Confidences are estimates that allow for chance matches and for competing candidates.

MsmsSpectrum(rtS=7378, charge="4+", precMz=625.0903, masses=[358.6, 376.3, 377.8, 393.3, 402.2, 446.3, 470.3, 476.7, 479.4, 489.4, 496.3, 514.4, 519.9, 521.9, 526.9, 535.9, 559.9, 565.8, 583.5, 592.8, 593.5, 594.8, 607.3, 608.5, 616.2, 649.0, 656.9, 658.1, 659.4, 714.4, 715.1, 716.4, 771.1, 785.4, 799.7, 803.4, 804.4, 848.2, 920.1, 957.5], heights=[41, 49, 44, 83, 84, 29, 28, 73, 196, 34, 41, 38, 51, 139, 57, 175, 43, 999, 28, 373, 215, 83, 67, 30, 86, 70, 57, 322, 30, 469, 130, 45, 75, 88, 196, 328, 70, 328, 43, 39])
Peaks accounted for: 565.8 (y12^3), 714.4 (y9^2), 592.8 (b9^2), 803.4 (b5), 848.2 (y12^2), 658.1 (y8^2), 479.4 (b7^2), 799.7 (y11^2), 535.9 (b8^2), 785.4 (b5-18), 402.2 (b5^2), 594.8 (y13^3), 393.3 (b5-18^2), 771.1 (y10^2), 804.4 (b5 iso1), 656.9 (b10^2), 519.9 (y6^2), 376.3 (y1), 716.4 (b4), 377.8 (y4^2), 920.1 (y14^2), 496.3 (b2), 957.5 (b7), 489.4 (y2), 659.4 (b3), 446.3 (y5^2)
Sequence: [+229.1629]-HEYGSPGILEFFHHQLK[+229.1629] (99%)
PTMs: a TMT 6/10/11-plex tag on the N-terminus and a TMT 6/10/11-plex tag on K17
Calculated mass: 2496.3320 Da
Mass error: +0.1 ppm
Matched intensity: 81%
Stretches of unproven order: H1-E2, H14-Q15

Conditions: The sample analysed here came from Homo sapiens. Recorded for this sample: run type: fraction series; strain: Jurkat; material: cells; health: T-cell acute lymphoblastic leukemia cell line; time: 4 hours; tmt channels: vehicle (DMSO) x3, ALV1 1 µM, ALV2 1 µM; fraction: 8. The digesting enzyme was trypsin. Run on Orbitrap Fusion Lumos, fragmented with CID. Fragments were measured at unit resolution, so match them within 0.5 m/z.